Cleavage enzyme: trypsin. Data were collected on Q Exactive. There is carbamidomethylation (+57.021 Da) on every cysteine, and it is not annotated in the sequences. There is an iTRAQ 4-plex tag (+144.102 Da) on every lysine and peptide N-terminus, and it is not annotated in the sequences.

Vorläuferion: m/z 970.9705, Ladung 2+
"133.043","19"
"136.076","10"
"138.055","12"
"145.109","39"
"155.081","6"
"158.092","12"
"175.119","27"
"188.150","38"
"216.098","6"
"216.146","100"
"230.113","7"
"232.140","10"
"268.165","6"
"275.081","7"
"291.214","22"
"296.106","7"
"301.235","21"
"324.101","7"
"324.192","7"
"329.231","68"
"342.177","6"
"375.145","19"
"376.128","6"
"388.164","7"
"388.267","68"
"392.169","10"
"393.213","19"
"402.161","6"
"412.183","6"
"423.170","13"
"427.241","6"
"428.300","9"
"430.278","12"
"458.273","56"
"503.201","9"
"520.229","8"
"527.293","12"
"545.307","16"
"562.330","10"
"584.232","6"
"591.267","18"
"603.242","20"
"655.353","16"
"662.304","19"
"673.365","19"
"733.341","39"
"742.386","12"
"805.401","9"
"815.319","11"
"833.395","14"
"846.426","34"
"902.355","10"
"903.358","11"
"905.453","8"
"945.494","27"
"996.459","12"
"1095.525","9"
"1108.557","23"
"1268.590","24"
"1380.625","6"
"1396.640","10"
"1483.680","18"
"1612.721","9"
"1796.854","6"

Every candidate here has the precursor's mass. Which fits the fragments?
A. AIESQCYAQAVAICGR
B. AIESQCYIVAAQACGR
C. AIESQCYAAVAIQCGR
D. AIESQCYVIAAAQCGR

Answer: D
A count of matched b and y ions gives 16 for A, 19 for B, 17 for C and 22 for D.

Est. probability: 0.99
What each peak is: 175.119: y(1) +R, 232.140: y(2) +G, 392.169: y(3) +C, 520.229: y(4) +Q, 591.267: y(5) +A, 662.304: y(6) +A, 733.341: y(7) +A, 846.426: y(8) +I, 945.494: y(9) +V, 1108.557: y(10) +Y, 1268.590: y(11) +C, 1396.640: y(12) +Q, 1483.680: y(13) +S, 1612.721: y(14) +E, 216.146: b(1) +A, 329.231: b(2) +I, 458.273: b(3) +E, 545.307: b(4) +S, 673.365: b(5) +Q, 833.395: b(6) +C, 996.459: b(7) +Y, 1095.525: b(8) +V, 158.092: y(1)-NH3, 375.145: y(3)-NH3, 503.201: y(4)-NH3, 527.293: b(4)-H2O, 655.353: b(5)-H2O, 188.150: a(1), 301.235: a(2), 430.278: a(3), 805.401: a(6), 216.098: SQ internal, 296.106: CY-CO internal, 324.101: CY internal, 342.177: AAAQ internal, 376.128: SQC internal, 423.170: CYV internal, 133.043: Imm-C(cam), 136.076: Imm-Y, 145.109: whole tag